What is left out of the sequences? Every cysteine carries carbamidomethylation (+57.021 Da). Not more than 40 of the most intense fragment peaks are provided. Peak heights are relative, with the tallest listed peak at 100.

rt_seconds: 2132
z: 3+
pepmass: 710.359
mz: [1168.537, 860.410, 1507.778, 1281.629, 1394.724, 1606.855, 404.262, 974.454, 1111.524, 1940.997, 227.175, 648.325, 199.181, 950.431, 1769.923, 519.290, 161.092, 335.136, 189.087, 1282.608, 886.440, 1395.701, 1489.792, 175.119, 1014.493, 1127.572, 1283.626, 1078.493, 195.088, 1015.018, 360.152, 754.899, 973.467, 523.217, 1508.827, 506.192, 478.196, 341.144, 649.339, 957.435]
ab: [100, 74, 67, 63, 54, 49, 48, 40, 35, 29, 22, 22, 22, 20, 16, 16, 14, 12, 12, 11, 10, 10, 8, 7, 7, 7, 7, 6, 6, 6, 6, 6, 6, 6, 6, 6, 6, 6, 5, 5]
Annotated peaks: 175.119 -> y1 +R, 404.262 -> y3 +KT, 519.290 -> y4 +N[Deamidated], 648.325 -> y5 +E, 860.410 -> y7 +PD, 974.454 -> y8 +N, 1111.524 -> y9 +H, 1168.537 -> y10 +G, 1281.629 -> y11 +I, 1394.724 -> y12 +I, 1507.778 -> y13 +I, 1606.855 -> y14 +V, 1769.923 -> y15 +Y, 1940.997 -> y17 +GN, 189.087 -> b2 +TS, 360.152 -> b4 +GN, 523.217 -> b5 +Y, 957.435 -> y8-NH3, 1489.792 -> y13-H2O, 506.192 -> b5-NH3, 161.092 -> a2, 195.088 -> internal GH, 199.181 -> internal II-CO, 227.175 -> internal II, 335.136 -> internal GNY
Top hit: TSGNYVIIIGHNPDEN[Deamidated]KTR - 98%
Elemental formula: C91H145N27O32 | Calculated monoisotopic mass: 2128.0549 Da | Bond coverage: 14 of 18 | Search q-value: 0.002 | Protein's organism: Candida albicans | Observed mass: 2128.055 Da

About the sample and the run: Organism of origin: Candida albicans. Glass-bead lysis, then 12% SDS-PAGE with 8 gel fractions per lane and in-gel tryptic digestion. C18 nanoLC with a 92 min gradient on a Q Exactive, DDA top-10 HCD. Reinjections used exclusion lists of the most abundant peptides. Conditions of this sample: strain: T0; genotype: wild type; material: cells; medium: YPD; time: exponential phase (OD 1.0-1.5). Enzyme used for proteolysis: trypsin. MS instrument: Q Exactive.